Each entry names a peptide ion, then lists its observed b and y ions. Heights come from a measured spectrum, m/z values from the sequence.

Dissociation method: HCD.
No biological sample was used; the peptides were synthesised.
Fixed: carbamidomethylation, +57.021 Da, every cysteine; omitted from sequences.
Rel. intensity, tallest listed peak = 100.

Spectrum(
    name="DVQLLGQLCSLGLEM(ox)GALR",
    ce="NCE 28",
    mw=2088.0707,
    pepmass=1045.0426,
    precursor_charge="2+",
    mz=[175.119,215.103,288.203,343.161,456.245,569.329,626.351,692.340,805.424,817.424,862.445,867.493,987.529,1027.524,1062.561,1222.592,1335.676,1520.756],
    intensity=[24,13,15,100,90,47,12,12,18,13,47,22,15,22,20,51,32,58],
    ion=["y1","b2","y2","b3","b4","b5","b6","y6","y7","y15++","y8","b8","y18++","b9","y10","y11","y12","y14"]
)

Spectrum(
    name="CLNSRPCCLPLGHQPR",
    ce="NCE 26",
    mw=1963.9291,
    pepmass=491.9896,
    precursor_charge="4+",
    mz=[175.119,269.148,272.172,274.122,297.659,316.153,400.230,402.727,444.694,445.553,459.269,497.587,524.710,526.598,537.289,539.285,564.612,581.252,594.311,602.307,667.826,707.395,804.448,888.381],
    intensity=[3,4,5,10,3,2,5,14,4,1,2,2,5,16,5,3,100,3,15,18,7,4,10,5],
    ion=["y1","y4++","y2","b2","y5++","b5++","y3","y7++","b7++","y11+++","y8++","y12+++","b8++","y13+++","y4","y9++","y14+++","b9++","y5","y15+++","y11++","y6","y7","b7"]
)

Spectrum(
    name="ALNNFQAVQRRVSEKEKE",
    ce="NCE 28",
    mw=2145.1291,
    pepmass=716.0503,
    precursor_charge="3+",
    mz=[148.060,185.128,276.155,299.171,405.198,413.214,649.857,729.905,793.934,807.429,867.468,871.476,924.490,935.998,981.511,1000.045,1038.053],
    intensity=[8,17,13,3,2,3,3,5,21,4,20,6,28,18,100,4,4],
    ion=["y1","b2","y2","b3","y3","b4","b11++","y12++","y13++","b14++","y14++","b15++","y15++","b16++","y16++","b17++","y17++"]
)

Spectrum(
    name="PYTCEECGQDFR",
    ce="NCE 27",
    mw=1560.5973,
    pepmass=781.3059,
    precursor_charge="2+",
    mz=[175.119,261.123,322.187,362.171,437.214,522.202,565.273,600.724,622.294,651.244,651.248,732.780,780.287,782.325,911.368,940.318,997.339,1040.410,1125.398,1200.441,1240.425,1301.489,1387.493,1464.552],
    intensity=[9,61,92,31,12,7,4,10,25,27,27,10,11,38,35,4,1,33,3,46,19,100,1,20],
    ion=["y1","b2","y2","b3","y3","b4","y4","y9++","y5","b5","y10++","y11++","b6","y6","y7","b7","b8","y8","b9","y9","b10","y10","b11","y11"]
)

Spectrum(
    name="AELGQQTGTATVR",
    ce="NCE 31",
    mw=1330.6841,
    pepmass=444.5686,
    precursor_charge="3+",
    mz=[175.119,201.087,274.187,314.171,375.235,446.272,499.251,547.320,604.341,627.310,705.389,833.448],
    intensity=[60,100,25,7,6,21,14,14,48,8,23,8],
    ion=["y1","b2","y2","b3","y3","y4","b5","y5","y6","b6","y7","y8"]
)

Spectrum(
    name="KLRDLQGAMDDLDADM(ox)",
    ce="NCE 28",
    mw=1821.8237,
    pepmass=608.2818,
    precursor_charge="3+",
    mz=[166.053,242.186,281.080,352.117,377.732,398.287,406.243,441.761,467.144,507.282,513.314,564.795,622.309,626.398,678.851,736.364,754.457,771.883,811.478,829.396,882.516,1013.556,1128.583,1243.610],
    intensity=[98,1,64,11,6,2,1,13,5,8,7,18,73,4,32,100,12,34,4,96,12,6,3,3],
    ion=["y1","b2","y2","y3","b6++","b3","b7++","b8++","y4","b9++","b4","b10++","b11++","b5","b12++","b13++","b6","b14++","b7","b15++","b8","b9","b10","b11"]
)

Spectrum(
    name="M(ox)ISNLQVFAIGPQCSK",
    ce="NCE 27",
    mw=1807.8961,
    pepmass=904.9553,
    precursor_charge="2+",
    mz=[147.113,261.127,348.159,394.175,462.202,575.286,619.287,676.308,703.344,789.392,802.413,860.429,949.481,1007.498,1020.518,1106.566,1133.602,1190.624,1234.625,1347.709,1461.752,1548.784],
    intensity=[3,22,11,9,13,29,24,100,10,28,11,30,3,55,7,37,6,2,27,9,7,15],
    ion=["y1","b2","b3","y3","b4","b5","y5","y6","b6","y7","b7","y8","b8","y9","b9","y10","b10","b11","y11","y12","y13","y14"]
)

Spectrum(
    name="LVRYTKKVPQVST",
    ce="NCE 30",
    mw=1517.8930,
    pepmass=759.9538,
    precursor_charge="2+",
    mz=[120.066,369.261,494.819,531.277,543.345,607.374,630.346,656.909,700.425,761.467,889.562,988.630],
    intensity=[7,7,13,91,5,48,8,97,49,8,29,100],
    ion=["y1","b3","b8++","y5","b9++","b10++","y6","b11++","b12++","b6","b7","b8"]
)

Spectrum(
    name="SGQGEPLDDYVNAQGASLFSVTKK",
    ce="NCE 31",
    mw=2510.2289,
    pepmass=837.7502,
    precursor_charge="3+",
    mz=[145.061,147.113,273.119,275.208,330.141,376.255,411.758,455.274,459.183,475.324,490.792,519.303,556.236,562.356,583.332,618.851,669.320,675.872,709.424,725.407,806.938,822.508,864.452,899.374,909.540,921.965,978.507,980.578,1027.034,1037.599,1062.438,1091.555,1120.066,1161.506,1165.658,1236.695,1350.738,1449.806,1612.869,1727.896],
    intensity=[17,4,28,6,21,19,1,1,30,5,1,3,1,16,3,3,3,5,15,3,4,6,5,3,15,10,4,8,100,41,3,3,13,2,16,13,24,9,3,2],
    ion=["b2","y1","b3","y2","b4","y3","y7++","y8++","b5","y4","y9++","y10++","b6","y5","y11++","y12++","b7","y13++","y6","y14++","y15++","y7","y16++","b9","y8","y17++","y18++","y9","y19++","y10","b10","y20++","y21++","b11","y11","y12","y13","y14","y15","y16"]
)

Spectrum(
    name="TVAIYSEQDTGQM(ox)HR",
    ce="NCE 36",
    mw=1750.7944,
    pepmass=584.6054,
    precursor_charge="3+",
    mz=[175.119,201.123,272.160,312.178,322.650,373.174,385.245,430.688,459.213,494.717,559.238,587.272,602.754,644.293,684.286,740.828,745.341,776.346,860.368,988.427,1117.469,1204.501,1367.564],
    intensity=[24,100,50,19,1,6,3,3,11,8,8,6,24,31,31,4,38,5,33,21,11,21,8],
    ion=["y1","b2","b3","y2","y5++","y6++","b4","y7++","y3","y8++","y9++","y4","y10++","y5","y11++","y12++","y6","y13++","y7","y8","y9","y10","y11"]
)